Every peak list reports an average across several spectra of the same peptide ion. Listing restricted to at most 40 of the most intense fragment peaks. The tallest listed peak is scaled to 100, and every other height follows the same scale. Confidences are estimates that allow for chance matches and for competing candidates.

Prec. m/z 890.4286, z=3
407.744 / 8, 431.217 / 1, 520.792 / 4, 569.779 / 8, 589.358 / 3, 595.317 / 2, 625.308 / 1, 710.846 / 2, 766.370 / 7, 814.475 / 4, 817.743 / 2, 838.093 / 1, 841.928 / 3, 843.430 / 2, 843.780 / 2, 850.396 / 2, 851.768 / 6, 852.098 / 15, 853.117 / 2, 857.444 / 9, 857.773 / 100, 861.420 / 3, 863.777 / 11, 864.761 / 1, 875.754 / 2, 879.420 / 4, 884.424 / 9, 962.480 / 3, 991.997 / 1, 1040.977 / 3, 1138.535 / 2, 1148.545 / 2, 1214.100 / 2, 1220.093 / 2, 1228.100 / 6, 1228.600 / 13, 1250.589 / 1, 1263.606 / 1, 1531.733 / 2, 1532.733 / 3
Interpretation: [iTRAQ4plex]-K[iTRAQ4plex]GDRS[Phospho]PEPGQTWTHEVFSSR
Confidence: very likely
Bonds covered: 8 of 19
Fragment assignments: 857.773 is p-H3PO4 3+, 884.424 is p-H2O 3+, 569.779 is b7 2+, 407.744 is b5-H3PO4 2+, 766.370 is y13 2+, 879.420 is y15 2+, 814.475 is b5-H3PO4, 520.792 is b7-H3PO4 2+, 589.358 is b3, 1040.977 is y17 2+, 1532.733 is y13 M+1, 861.420 is y7, 962.480 is y8, 1148.545 is y9, 595.317 is y5, 1531.733 is y13, 1138.535 is b7, 843.430 is y7-H2O, 710.846 is b10 2+, 431.217 is y7 2+, 991.997 is y17-H3PO4 2+, 625.308 is y10 2+

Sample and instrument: The sample under study is from Mus musculus. Fragmentation by HCD.